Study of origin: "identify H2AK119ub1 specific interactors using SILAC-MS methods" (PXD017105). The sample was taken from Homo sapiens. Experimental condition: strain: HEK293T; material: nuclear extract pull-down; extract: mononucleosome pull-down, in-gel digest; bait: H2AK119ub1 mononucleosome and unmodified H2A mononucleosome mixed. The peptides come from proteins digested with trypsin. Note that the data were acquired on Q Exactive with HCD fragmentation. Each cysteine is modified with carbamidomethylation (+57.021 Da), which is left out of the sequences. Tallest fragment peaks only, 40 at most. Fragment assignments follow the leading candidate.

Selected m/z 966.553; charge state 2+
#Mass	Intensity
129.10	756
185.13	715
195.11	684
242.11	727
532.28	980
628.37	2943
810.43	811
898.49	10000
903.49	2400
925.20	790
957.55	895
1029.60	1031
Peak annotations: -
Proposed peptide: no confident match